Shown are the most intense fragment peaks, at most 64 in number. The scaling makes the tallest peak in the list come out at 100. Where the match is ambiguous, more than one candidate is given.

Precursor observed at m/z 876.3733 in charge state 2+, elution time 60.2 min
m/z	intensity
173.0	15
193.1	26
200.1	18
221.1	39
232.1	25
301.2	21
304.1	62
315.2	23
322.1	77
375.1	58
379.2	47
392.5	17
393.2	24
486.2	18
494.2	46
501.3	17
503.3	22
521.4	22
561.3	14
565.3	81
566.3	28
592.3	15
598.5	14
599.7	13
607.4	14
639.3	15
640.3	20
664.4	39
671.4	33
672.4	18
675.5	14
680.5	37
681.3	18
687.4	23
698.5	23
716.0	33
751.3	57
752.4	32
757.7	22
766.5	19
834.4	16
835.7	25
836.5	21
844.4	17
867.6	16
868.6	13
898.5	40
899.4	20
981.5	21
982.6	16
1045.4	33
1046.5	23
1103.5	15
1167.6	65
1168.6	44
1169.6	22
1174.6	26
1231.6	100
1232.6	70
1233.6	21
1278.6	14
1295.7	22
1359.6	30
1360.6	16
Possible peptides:
1. GYTAQGEM(ox)FSVADM(ox)GR, confident, 99%
Elemental formula: C72H110N20O27S2; Monoisotopic mass: 1750.7291 Da; Bond coverage: 13 of 15; Source protein: Actin maturation protease (ACTMAP, Q5BKX5); Position in protein: 163-178; Organism: Homo sapiens; Measured neutral mass: 1750.732 Da
Fragment ions:
* 1231.6 = y11
* 565.3 = y5
* 322.1 = b3
* 1232.6 = y11 M+1
* 304.1 = b3-H2O
* 375.1 = b4-H2O
* 751.3 = y7
* 379.2 = y3
* 494.2 = y4
* 898.5 = y8
* 664.4 = y6
* 221.1 = b2
* 680.5 = y12 2+
* 716.0 = y13 2+
* 1045.4 = y9
* 752.4 = y7 M+1
* 1359.6 = y12
* 566.3 = y5 M+1
* 1174.6 = y10
* 193.1 = a2
* 232.1 = y2
* 393.2 = b4
* 1046.5 = y9 M+1
* 503.3 = b5-H2O
* 521.4 = b5
* 899.4 = y8 M+1
* 766.5 = y14 2+
* 867.6 = prec-H2O 2+
* 1360.6 = y12 M+1
* 561.3 = b6-NH3
* 607.4 = y11-H2O 2+

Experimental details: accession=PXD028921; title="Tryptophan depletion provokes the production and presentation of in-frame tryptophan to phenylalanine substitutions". Species of origin: Homo sapiens. Sample details: material: cells; treatment: interferon-gamma; extract: anti-V5 immunoprecipitation, in-gel tryptic digest; method: nanoLC-MS/MS, Orbitrap Fusion. Peptides were produced with trypsin as the protease. Acquired with HCD fragmentation. The fragment scans are low resolution (about ±0.5 m/z).